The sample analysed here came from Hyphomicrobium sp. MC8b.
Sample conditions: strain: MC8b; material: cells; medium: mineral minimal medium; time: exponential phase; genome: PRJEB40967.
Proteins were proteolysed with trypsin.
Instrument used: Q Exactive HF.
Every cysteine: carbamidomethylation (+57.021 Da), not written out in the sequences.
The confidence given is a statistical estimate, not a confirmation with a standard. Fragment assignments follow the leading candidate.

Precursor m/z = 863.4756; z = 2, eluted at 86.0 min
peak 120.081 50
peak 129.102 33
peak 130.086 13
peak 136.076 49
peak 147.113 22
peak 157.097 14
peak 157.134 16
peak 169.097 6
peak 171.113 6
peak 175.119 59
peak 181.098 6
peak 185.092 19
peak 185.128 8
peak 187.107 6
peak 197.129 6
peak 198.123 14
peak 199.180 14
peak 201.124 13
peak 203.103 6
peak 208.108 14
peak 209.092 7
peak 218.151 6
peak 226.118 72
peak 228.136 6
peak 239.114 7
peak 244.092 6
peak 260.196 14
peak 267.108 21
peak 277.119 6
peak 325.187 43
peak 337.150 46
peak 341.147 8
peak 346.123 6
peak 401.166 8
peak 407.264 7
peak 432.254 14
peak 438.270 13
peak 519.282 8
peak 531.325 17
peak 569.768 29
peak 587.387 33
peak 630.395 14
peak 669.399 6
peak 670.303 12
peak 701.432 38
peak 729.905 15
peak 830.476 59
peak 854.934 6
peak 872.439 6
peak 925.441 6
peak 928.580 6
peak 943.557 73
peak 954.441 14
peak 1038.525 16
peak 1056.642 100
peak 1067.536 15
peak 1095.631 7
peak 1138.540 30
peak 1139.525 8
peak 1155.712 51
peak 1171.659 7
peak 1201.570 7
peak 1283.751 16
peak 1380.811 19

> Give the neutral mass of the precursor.
1724.937 Da, obtained as 2 × (m/z − 1.00728).

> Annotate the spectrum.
{"175.12": "y1", "432.25": "y4", "531.33": "y5", "630.40": "y6", "701.43": "y7", "830.48": "y8", "943.56": "y9", "1056.64": "y10", "1155.71": "y11", "1380.81": "y13", "346.12": "b3", "670.30": "b6", "203.10": "a2", "325.19": "int(PQV)", "341.15": "int(DPQ)", "438.27": "int(PQVL)"}

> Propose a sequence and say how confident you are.
TEDPQVLLEAVVSVAR 99%

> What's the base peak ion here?
m/z 1056.642 represents y10, namely the last 10 residues (LLEAVVSVAR), charge 1+.

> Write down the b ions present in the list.
b3 and b6.

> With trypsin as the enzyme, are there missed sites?
The peptide contains none.

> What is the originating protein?
Two component transcriptional regulator, LuxR family (SAMN04488557_3115, A0A1I7NRV3, Hyphomicrobium facile), residues 108 to 123.